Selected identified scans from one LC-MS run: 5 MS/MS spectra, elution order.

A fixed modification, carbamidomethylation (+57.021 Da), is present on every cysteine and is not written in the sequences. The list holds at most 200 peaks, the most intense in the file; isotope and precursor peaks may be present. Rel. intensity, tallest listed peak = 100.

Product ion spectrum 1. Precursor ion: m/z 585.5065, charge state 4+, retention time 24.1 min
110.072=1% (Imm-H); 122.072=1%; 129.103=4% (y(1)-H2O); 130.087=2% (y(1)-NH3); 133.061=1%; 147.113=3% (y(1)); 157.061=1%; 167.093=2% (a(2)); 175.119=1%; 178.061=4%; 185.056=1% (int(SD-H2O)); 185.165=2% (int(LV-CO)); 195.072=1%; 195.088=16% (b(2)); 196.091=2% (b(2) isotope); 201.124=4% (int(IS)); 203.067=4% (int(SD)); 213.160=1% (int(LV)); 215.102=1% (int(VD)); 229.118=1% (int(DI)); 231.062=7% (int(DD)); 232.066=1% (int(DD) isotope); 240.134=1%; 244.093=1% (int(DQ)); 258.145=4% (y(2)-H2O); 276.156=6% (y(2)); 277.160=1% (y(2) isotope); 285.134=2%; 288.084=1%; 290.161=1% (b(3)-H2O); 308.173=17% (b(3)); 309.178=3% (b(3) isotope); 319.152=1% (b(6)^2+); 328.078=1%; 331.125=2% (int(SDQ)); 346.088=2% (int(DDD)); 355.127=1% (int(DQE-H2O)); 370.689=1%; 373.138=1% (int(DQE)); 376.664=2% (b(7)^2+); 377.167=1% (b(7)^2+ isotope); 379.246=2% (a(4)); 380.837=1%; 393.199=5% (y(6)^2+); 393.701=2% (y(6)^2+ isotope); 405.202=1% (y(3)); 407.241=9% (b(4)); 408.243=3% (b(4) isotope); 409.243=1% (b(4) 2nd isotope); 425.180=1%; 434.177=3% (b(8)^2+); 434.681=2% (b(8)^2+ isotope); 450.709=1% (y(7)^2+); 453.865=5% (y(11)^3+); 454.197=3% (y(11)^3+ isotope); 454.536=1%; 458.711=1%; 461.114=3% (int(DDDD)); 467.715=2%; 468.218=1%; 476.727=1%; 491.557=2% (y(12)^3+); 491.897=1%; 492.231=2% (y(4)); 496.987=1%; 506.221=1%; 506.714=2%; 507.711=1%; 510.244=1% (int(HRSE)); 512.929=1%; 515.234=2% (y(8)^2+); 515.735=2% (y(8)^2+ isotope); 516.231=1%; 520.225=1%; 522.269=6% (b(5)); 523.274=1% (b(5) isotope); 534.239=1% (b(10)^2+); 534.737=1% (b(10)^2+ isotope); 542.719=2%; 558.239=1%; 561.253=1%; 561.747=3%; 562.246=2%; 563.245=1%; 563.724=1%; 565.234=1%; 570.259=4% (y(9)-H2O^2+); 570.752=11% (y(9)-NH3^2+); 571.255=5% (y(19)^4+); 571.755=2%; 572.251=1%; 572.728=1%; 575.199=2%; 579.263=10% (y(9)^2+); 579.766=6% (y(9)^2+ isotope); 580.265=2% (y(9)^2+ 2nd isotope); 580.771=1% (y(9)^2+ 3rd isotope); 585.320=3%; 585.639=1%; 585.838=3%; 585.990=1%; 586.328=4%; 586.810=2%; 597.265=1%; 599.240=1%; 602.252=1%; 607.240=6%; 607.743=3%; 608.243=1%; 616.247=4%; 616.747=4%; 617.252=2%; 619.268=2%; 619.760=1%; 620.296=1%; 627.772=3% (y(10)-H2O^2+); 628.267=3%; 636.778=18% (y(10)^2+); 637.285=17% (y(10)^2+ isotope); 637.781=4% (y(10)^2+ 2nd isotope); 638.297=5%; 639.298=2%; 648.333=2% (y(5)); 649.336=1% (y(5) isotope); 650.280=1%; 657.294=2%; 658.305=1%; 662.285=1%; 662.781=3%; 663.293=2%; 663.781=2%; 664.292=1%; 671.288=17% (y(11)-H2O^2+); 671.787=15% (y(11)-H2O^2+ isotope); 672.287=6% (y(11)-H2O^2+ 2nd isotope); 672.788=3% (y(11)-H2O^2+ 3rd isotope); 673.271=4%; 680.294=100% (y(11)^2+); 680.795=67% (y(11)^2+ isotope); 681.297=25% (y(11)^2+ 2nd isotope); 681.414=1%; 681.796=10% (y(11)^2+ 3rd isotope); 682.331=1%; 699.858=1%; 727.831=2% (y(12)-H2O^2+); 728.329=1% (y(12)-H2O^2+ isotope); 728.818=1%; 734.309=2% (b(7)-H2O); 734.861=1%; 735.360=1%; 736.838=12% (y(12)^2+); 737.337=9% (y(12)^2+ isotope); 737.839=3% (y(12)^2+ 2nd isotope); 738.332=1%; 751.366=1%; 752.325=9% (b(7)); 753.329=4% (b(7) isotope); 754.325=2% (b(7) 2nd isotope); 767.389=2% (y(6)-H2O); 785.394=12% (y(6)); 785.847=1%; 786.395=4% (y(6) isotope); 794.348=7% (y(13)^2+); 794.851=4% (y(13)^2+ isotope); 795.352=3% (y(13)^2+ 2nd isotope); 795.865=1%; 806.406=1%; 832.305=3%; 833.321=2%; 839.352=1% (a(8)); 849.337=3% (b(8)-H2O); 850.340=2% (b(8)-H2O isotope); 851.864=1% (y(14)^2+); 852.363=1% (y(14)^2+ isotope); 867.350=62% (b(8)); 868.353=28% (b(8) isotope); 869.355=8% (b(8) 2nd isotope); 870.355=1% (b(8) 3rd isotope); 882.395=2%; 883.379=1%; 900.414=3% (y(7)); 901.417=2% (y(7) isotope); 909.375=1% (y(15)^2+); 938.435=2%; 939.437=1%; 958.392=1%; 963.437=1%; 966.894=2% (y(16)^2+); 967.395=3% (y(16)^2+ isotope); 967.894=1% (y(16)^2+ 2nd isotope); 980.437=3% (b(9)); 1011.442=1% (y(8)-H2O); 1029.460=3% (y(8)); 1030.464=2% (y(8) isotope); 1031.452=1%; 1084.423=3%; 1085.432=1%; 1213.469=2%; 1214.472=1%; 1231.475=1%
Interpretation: GHLVDDDDISDQEDHRSEEK (99%)
Monoisotopic mass: 2337.9945 Da
Backbone bonds with an ion: 19 of 19
Protein's organism: Homo sapiens
Observed mass: 2337.997 Da

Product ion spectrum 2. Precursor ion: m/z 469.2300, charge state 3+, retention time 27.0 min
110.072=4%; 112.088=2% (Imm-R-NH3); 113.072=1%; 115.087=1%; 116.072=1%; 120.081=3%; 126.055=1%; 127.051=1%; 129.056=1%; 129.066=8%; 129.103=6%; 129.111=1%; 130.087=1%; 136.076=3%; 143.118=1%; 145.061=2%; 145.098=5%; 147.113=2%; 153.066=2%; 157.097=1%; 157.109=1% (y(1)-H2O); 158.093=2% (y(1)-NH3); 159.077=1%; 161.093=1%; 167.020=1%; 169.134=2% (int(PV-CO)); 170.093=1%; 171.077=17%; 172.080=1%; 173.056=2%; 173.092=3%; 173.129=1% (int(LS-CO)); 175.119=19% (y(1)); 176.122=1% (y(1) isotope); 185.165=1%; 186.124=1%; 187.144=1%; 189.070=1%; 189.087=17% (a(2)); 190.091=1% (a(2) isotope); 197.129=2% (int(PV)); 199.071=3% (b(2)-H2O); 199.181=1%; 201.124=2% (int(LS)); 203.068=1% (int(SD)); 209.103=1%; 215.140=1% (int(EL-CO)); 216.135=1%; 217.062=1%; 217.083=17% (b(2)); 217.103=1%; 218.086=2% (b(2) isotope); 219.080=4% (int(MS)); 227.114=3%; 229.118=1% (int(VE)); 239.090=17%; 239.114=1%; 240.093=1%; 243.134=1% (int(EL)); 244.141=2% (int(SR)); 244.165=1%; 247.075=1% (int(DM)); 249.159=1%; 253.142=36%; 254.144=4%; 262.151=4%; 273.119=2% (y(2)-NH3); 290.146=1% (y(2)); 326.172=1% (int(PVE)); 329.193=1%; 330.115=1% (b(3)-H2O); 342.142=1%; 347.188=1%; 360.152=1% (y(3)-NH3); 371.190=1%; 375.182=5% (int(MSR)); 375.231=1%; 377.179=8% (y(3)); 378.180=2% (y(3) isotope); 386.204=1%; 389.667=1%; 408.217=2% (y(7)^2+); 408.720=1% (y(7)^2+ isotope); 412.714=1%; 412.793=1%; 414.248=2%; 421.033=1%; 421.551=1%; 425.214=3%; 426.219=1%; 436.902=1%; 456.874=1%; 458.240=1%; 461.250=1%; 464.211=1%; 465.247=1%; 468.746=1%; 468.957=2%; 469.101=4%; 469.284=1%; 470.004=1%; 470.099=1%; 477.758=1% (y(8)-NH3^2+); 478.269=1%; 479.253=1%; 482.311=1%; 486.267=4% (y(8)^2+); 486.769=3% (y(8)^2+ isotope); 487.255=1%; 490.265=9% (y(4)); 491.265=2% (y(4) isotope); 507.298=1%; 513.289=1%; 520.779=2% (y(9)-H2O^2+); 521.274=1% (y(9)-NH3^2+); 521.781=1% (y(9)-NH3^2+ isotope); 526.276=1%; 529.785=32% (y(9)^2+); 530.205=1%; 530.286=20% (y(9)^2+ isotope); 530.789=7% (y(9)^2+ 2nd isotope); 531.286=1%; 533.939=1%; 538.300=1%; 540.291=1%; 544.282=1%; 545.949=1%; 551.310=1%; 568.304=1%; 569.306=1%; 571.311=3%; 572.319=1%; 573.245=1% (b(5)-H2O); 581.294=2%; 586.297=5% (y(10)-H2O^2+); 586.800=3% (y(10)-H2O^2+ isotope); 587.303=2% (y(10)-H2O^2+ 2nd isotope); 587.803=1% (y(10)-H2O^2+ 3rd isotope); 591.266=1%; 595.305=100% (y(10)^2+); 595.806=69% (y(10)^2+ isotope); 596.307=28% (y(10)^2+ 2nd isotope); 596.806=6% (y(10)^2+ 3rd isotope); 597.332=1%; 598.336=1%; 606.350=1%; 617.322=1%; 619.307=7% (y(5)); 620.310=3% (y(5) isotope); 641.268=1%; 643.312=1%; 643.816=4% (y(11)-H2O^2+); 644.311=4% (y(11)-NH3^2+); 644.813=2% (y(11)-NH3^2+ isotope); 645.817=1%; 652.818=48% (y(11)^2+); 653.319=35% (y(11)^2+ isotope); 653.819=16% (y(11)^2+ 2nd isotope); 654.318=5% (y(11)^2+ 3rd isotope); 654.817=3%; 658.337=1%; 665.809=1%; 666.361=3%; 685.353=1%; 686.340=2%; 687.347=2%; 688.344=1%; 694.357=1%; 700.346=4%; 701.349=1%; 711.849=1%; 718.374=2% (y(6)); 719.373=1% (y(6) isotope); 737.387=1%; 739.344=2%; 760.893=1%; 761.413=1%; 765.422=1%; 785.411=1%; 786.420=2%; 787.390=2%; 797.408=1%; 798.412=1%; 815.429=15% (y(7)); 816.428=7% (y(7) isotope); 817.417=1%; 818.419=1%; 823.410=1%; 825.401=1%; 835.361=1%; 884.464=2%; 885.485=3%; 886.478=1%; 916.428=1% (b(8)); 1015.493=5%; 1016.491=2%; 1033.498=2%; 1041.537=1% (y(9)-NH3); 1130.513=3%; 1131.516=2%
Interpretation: TDMSRPVELSDR (99%)
Monoisotopic mass: 1404.6667 Da
Backbone bonds with an ion: 11 of 11
Protein's organism: Homo sapiens
Observed mass: 1404.668 Da

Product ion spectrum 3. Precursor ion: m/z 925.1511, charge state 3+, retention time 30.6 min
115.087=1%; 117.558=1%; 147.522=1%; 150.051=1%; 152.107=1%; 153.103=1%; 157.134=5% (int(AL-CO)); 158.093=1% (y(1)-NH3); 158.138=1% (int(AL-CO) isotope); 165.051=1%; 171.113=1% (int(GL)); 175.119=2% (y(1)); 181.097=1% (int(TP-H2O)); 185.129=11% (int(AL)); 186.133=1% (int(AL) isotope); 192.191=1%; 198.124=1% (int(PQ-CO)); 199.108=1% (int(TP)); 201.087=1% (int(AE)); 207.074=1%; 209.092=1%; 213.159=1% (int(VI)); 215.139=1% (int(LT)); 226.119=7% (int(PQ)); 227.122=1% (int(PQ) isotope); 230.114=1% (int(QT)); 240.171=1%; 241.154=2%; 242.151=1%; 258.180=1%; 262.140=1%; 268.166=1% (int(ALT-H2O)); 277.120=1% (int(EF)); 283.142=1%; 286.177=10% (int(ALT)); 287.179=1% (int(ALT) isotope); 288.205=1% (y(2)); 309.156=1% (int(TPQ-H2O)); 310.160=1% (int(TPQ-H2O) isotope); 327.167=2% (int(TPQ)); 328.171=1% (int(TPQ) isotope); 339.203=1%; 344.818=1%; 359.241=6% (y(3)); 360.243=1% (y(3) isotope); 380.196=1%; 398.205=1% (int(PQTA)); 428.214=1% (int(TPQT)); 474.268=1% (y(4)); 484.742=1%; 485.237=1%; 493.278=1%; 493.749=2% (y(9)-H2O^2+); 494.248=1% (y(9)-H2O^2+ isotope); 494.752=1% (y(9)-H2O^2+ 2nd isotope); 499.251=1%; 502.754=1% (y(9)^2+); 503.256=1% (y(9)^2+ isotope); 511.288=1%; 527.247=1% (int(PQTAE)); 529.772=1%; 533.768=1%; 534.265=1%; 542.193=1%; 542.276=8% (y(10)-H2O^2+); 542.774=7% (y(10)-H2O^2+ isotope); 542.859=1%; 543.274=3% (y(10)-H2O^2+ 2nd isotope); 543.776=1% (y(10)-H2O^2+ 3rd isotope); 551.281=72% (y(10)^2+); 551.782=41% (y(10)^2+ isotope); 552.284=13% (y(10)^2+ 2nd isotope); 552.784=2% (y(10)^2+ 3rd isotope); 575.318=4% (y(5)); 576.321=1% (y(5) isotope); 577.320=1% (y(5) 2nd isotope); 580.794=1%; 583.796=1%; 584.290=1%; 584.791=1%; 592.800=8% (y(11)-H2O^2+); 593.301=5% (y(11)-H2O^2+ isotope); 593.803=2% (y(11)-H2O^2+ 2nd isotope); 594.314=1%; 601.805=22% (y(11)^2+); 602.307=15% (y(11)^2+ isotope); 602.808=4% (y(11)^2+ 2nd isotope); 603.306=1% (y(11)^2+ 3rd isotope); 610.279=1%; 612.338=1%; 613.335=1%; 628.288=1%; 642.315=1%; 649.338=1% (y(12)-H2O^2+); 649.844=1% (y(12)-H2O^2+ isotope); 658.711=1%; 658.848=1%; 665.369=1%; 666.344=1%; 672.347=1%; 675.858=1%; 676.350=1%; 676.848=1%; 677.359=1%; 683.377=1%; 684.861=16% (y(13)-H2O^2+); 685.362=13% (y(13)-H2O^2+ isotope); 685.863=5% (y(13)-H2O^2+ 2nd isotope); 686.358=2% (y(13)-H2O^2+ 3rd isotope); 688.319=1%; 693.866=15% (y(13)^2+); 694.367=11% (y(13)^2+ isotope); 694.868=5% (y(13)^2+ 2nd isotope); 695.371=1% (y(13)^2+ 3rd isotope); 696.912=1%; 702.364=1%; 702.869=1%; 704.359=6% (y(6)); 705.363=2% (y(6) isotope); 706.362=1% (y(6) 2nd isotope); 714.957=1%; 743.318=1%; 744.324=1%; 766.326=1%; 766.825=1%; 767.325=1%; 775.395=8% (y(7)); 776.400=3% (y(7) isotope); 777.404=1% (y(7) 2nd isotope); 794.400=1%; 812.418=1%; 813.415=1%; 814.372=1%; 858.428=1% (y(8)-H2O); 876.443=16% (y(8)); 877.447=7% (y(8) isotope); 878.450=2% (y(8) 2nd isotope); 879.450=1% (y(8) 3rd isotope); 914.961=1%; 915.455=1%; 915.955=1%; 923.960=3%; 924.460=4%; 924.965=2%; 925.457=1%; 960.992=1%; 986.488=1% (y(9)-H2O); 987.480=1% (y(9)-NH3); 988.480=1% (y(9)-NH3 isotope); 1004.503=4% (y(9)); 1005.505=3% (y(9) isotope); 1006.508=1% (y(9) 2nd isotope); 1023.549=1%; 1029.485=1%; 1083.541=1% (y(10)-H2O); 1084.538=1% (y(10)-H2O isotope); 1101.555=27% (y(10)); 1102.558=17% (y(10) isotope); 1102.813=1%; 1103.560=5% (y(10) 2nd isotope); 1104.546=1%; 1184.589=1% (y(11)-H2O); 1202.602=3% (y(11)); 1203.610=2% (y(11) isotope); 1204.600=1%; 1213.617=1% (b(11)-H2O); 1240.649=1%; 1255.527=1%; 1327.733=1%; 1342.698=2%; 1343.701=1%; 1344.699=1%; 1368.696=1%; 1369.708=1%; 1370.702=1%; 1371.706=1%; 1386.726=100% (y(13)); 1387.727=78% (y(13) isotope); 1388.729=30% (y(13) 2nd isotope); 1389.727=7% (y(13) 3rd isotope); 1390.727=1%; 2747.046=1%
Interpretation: (ac)-APVIYGLEFQARALTPQTAETDAIR (90%)
Monoisotopic mass: 2772.4446 Da
Backbone bonds with an ion: 12 of 24
Protein's organism: Homo sapiens
Observed mass: 2772.431 Da

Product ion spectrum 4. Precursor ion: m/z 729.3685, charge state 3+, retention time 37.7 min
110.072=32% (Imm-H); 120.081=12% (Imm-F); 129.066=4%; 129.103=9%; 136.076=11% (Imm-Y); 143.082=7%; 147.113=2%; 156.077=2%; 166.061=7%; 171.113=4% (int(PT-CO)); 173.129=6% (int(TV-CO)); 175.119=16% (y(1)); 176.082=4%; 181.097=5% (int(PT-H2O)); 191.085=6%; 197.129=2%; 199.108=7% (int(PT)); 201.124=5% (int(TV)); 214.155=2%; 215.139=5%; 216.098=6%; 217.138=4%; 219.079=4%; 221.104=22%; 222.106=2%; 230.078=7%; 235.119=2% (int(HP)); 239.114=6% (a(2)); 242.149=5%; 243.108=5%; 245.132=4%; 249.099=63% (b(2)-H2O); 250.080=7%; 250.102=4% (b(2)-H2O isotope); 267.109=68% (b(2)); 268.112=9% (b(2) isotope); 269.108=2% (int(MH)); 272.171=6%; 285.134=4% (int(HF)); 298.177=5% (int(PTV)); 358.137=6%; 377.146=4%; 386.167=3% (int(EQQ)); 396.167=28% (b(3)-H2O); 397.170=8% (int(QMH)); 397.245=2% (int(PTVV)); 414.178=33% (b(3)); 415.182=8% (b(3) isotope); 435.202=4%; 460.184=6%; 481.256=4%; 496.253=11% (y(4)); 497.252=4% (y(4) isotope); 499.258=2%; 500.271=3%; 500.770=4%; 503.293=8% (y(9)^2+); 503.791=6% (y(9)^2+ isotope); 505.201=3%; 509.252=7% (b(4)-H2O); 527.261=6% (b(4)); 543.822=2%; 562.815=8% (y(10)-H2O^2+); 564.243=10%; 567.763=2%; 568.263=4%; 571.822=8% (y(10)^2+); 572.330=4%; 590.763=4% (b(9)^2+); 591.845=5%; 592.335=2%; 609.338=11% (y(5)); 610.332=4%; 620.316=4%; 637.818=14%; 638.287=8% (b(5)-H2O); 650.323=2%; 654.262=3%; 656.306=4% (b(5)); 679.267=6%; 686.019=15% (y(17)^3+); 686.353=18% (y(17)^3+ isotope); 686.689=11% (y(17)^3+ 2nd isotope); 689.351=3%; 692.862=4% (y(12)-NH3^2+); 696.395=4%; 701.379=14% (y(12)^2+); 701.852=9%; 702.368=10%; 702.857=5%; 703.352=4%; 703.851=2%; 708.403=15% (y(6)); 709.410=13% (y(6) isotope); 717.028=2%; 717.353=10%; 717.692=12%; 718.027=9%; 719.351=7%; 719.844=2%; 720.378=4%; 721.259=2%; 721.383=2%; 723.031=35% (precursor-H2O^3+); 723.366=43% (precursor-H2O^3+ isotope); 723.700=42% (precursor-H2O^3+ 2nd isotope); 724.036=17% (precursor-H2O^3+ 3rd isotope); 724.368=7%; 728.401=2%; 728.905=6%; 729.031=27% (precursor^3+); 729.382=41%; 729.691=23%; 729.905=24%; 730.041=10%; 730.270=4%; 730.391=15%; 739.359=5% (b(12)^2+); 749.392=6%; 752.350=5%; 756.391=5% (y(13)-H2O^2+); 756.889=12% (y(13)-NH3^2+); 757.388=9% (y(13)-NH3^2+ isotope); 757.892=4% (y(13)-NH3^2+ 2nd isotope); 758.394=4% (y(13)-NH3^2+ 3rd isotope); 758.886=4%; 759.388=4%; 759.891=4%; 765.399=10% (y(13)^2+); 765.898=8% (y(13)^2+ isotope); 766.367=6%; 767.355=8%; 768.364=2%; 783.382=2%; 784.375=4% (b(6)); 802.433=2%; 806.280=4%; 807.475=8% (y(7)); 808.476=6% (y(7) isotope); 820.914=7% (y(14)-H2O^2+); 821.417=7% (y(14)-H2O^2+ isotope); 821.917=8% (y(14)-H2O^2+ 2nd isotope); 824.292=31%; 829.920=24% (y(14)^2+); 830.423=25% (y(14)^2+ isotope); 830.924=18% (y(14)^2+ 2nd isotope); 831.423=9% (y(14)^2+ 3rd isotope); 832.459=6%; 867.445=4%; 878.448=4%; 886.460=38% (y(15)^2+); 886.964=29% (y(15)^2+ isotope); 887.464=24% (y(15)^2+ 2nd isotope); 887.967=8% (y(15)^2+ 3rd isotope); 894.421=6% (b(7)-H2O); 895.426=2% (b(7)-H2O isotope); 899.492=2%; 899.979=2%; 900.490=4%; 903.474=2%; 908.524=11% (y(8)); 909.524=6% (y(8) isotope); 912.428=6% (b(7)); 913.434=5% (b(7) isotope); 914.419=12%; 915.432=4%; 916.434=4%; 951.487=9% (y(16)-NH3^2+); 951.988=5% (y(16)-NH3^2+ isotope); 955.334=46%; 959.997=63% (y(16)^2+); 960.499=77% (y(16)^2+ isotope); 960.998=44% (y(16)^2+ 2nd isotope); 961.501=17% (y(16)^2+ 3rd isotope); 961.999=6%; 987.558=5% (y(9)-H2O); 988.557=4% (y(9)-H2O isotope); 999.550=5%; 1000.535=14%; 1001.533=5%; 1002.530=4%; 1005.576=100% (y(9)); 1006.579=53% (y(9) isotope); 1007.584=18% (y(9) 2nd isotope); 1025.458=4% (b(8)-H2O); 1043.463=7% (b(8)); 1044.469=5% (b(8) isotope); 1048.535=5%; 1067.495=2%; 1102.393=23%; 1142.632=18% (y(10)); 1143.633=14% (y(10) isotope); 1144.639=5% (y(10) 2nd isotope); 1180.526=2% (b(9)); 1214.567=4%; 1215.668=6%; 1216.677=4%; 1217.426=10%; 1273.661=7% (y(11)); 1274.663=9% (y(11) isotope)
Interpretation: EHFLEQQMHPTVVISAYR with an M+1 precursor (90%)
Monoisotopic mass: 2184.0786 Da
Backbone bonds with an ion: 15 of 17
Protein's organism: Homo sapiens
Observed mass: 2185.084 Da (M+1 peak)

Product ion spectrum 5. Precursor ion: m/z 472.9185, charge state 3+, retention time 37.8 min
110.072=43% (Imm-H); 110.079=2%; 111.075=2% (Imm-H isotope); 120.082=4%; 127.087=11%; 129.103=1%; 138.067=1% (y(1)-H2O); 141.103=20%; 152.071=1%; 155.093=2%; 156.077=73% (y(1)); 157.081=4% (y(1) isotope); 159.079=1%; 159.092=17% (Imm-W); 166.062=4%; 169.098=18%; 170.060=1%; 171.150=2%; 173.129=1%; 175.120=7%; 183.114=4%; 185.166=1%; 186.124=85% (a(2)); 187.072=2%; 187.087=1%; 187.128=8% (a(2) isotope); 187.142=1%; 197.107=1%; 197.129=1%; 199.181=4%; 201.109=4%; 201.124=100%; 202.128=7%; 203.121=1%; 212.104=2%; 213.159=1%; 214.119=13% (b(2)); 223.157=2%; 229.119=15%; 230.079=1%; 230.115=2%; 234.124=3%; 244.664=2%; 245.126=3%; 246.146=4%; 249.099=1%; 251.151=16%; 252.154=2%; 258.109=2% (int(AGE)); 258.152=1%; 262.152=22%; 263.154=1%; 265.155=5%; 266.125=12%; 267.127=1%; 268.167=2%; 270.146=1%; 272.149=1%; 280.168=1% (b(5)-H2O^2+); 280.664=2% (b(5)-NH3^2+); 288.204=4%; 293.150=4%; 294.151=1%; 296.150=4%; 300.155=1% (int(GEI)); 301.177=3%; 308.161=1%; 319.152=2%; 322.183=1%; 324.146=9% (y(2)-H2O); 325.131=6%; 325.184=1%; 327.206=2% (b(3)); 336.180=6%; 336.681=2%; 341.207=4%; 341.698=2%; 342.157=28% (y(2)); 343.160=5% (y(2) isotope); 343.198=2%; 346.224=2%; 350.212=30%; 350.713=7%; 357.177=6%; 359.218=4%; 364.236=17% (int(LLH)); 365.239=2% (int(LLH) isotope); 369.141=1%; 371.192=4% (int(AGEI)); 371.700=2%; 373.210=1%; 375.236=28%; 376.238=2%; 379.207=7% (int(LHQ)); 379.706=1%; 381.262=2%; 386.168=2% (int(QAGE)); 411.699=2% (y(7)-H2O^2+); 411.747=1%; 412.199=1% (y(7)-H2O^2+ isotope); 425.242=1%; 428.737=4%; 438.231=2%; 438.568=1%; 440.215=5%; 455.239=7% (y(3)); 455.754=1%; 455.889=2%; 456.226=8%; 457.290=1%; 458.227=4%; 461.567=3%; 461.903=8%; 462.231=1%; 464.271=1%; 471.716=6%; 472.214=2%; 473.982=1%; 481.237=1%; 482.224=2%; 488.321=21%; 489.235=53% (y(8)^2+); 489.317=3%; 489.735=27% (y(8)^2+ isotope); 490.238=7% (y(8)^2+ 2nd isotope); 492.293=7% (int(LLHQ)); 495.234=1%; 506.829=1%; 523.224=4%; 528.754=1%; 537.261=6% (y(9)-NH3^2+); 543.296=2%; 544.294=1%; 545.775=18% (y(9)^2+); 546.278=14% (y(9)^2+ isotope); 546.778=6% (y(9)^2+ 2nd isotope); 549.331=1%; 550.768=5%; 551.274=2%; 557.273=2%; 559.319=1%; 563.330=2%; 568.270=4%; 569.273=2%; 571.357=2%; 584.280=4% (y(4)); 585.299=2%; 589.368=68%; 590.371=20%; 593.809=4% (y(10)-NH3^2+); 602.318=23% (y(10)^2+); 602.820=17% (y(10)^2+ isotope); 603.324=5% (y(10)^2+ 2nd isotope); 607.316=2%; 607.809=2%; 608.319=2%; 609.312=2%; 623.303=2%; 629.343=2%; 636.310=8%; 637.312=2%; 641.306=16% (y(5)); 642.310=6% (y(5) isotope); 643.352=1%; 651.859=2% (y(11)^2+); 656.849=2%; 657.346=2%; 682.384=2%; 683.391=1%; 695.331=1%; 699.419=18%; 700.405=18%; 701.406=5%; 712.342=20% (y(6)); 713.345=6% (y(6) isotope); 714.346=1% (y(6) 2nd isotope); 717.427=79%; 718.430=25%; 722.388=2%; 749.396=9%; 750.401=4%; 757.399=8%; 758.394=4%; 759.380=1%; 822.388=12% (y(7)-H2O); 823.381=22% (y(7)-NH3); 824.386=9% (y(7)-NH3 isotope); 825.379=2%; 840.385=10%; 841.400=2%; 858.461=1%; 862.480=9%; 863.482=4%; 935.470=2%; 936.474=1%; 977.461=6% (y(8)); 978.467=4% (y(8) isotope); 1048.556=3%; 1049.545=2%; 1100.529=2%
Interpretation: NVLLHQAGEIWH (99%)
Monoisotopic mass: 1415.7310 Da
Backbone bonds with an ion: 10 of 11
Protein's organism: Homo sapiens
Observed mass: 1415.734 Da

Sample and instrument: The sample was obtained from Homo sapiens. Note that fragmentation was by HCD.